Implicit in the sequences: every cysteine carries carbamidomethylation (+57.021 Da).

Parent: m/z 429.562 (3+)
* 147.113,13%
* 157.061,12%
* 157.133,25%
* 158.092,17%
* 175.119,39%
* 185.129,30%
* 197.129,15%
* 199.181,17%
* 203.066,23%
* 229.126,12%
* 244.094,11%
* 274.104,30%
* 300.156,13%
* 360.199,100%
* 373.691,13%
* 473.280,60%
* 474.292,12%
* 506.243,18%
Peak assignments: {"175.119": "y1 +R", "360.199": "y4 +GAG", "473.280": "y5 +L", "203.066": "b2 +SD", "274.104": "b3 +A", "158.092": "y1-NH3", "157.133": "AL-CO internal", "185.129": "AL internal", "244.094": "DQ internal", "300.156": "DAL internal"}
Leading candidate: SDALADQLLGAGR, probability 90%
Backbone bonds with an ion: 5 of 12
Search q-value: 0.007
From protein: Probable cytosol aminopeptidase (pepA, Q1LJJ6)
Position in protein: 411-423

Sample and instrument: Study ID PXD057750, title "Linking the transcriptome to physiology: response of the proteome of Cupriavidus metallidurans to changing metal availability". The sample was sourced from Cupriavidus metallidurans CH34. Sample conditions: medium: Tris-buffered mineral salt medium with sodium gluconate. Peptides were generated by digestion with trypsin. Acquisition: HCD on Orbitrap Exploris 480.